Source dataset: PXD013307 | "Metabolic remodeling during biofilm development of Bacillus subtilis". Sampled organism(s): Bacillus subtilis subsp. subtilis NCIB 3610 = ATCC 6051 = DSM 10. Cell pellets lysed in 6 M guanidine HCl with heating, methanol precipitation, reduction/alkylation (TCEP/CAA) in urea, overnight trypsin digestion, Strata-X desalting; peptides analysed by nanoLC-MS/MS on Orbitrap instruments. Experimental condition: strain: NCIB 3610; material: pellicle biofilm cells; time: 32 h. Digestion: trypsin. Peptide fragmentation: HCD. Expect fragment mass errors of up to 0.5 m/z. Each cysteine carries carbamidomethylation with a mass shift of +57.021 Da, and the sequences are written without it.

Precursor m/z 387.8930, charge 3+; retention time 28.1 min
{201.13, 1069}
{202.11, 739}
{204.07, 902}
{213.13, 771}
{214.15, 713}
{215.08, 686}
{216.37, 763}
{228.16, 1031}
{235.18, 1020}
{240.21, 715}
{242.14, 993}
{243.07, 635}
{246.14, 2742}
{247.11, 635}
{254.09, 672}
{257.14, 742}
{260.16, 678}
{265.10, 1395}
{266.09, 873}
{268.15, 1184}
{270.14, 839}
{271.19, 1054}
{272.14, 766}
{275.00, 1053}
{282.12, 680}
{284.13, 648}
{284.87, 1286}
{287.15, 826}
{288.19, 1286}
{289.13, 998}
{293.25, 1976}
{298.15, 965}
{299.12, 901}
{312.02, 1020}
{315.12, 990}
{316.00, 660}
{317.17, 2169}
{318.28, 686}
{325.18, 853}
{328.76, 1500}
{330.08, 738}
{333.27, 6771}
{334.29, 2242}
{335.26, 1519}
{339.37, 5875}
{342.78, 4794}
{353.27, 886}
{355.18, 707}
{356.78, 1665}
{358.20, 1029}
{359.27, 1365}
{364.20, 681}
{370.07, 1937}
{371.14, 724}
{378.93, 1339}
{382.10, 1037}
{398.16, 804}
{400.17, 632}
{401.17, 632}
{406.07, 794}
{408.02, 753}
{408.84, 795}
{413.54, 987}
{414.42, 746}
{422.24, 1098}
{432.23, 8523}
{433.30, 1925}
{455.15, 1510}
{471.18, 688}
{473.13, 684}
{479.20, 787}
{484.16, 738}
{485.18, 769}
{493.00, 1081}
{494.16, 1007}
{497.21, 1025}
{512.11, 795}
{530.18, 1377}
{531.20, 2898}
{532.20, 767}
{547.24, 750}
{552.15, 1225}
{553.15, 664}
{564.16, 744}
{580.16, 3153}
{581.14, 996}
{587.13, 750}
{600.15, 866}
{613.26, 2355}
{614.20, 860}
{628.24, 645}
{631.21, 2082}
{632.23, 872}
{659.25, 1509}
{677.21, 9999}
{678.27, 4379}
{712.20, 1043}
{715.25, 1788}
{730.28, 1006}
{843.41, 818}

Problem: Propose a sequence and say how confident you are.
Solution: KWGTGTVVSVK
Match confidence: 99%
Alternative assignments: nothing close

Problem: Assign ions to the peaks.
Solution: 246.14 [y2]; 333.27 [y3]; 432.23 [y4]; 531.20 [y5]; 315.12 [b2]; 473.13 [b4]; 530.18 [b5]; 631.21 [b6]; 730.28 [b7]; 455.15 [b4-H2O]; 613.26 [b6-H2O]; 287.15 [a2]; 382.10 [precursor-H2O+++]; 433.30 [y4 isotope]; 532.20 [y5 isotope]; 614.20 [b6-H2O isotope]; 632.23 [b6 isotope]